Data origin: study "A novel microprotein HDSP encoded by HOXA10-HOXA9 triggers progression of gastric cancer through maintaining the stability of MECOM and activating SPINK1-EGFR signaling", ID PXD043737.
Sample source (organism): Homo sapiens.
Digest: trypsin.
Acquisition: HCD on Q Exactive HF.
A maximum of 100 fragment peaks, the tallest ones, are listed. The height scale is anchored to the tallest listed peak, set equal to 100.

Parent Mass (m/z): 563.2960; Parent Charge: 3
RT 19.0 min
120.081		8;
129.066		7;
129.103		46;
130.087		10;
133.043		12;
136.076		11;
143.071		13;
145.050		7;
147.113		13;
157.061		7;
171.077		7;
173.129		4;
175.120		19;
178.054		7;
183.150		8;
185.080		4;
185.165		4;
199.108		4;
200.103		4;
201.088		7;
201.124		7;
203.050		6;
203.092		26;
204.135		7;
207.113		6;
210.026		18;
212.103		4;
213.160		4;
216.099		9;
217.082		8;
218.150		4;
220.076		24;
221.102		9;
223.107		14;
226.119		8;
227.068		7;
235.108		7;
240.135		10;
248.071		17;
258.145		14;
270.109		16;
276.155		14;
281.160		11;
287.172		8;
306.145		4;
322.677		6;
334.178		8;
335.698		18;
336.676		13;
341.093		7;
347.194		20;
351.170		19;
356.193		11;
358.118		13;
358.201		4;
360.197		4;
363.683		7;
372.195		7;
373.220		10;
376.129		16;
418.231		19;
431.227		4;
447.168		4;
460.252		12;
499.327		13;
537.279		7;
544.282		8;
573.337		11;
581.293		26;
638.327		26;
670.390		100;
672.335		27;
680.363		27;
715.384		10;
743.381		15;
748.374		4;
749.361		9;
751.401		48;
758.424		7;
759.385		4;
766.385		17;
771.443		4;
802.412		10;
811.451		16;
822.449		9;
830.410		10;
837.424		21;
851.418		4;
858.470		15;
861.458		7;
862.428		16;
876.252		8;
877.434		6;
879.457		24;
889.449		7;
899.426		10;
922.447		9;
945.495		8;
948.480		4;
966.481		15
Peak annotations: y(1) at 175.120; b(4)-NH3++ at 200.103; internal SGA at 216.099; y(5)++ at 287.172; y(6)++ at 335.698; b(7)++ at 336.676; y(3)-NH3 at 356.193; b(8)-NH3++ at 363.683; b(8)++ at 372.195; y(3) at 373.220; y(4) at 460.252; b(6) at 544.282; y(5) at 573.337; y(6) at 670.390; a(8) at 715.384; b(8) at 743.381; b(16)-H2O++ at 748.374; y(7) at 771.443; b(9) at 830.410; y(8) at 858.470; b(10)-H2O at 899.426; y(9) at 945.495
Peptide candidates:
#1 ATRSGAQASSTPLSPTR 99%
Modified residues: none
Molecular formula: C68H118N24O26
Error: +0.7 ppm
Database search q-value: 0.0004
Protein's organism: Homo sapiens
Observed mass: 1686.866 Da